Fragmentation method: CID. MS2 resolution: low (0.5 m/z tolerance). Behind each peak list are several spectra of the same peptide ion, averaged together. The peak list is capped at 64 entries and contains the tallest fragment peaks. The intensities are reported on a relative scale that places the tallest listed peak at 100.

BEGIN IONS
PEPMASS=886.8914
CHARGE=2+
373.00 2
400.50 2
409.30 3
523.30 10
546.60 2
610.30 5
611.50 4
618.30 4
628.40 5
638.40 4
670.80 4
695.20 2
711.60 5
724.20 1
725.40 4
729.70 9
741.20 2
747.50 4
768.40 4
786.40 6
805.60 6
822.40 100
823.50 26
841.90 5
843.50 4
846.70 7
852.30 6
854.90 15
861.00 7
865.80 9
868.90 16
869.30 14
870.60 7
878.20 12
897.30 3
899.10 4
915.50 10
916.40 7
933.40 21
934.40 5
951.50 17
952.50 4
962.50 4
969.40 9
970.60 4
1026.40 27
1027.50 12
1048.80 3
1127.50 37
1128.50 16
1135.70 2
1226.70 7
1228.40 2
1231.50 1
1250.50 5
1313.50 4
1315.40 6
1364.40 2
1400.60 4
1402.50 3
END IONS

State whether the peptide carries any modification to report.
Yes. What should be reported: oxidation on M10.

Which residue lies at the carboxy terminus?
R, that is, arginine.

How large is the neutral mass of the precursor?
1771.768 Da, calculated as (m/z − 1.00728) × 2.

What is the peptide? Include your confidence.
SGIDSSVTGM[+15.9949]PSDNYAR - 99%

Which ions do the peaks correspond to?
  409.30 y3
  523.30 y4
  618.30 a7
  628.40 b7-18
  638.40 y5
  725.40 y6
  747.50 b8
  786.40 b9-18
  822.40 y7
  823.50 y7 iso1
  843.50 y16^2+
  878.20 parent-18^2+
  933.40 b10-18
  934.40 b10-18 iso1
  951.50 b10
  969.40 y8
  970.60 y8 iso1
  1026.40 y9
  1027.50 y9 iso1
  1127.50 y10
  1128.50 y10 iso1
  1226.70 y11
  1250.50 b13
  1400.60 y13

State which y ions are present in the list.
y3, y4, y5, y6, y7, y8, y9, y10, y11, y13 and y16.

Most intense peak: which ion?
It is y7 at m/z 822.40: the last 7 residues (PSDNYAR), charge 1+.

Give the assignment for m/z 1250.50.
The peak at m/z 1250.50 is assigned to b13, which represents the first 13 residues (SGIDSSVTGMPSD), charge 1+.

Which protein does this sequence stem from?
Pumilio domain-containing protein P35G2.14 (SPBP35G2.14, Q9P789), residues 377 to 393.